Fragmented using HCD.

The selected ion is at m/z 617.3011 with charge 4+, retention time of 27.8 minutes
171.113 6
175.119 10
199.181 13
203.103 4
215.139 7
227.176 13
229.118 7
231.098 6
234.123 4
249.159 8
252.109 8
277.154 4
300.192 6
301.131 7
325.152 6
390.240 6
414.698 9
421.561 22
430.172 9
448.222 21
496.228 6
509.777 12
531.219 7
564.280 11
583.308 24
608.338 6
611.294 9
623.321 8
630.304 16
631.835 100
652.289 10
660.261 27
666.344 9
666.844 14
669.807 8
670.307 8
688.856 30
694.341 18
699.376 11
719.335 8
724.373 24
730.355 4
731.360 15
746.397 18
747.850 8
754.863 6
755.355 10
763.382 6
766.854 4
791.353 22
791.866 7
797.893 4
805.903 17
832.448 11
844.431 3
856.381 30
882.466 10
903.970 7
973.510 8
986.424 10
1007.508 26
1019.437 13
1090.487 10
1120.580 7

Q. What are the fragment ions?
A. 175.119 = y1+ +R, 699.376 = y6+, 509.777 = y8++ +YR, 583.308 = y9++ +F, 631.835 = y10++ +P, 421.561 = y10+++, 688.856 = y11++ +N, 724.373 = y12++ +A, 805.903 = y13++ +Y, 903.970 = y15++ +PV, 231.098 = b2+ +TE, 531.219 = b4+ +YH, 660.261 = b5+ +E, 856.381 = b7+ +PV, 1019.437 = b8+ +Y, 1090.487 = b9+ +A, 623.321 = y10-NH3++, 203.103 = a2+, 301.131 = internal-YH, 430.172 = internal-EYH

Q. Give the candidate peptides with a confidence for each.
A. TEYHEPVYANPFYRPTTPQR (confidence 99%)

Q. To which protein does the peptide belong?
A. Palmdelphin (PALMD, Q9NP74), residues 255 to 274.

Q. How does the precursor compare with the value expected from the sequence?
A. theoretical_mz=617.3014; error=-0.5 ppm.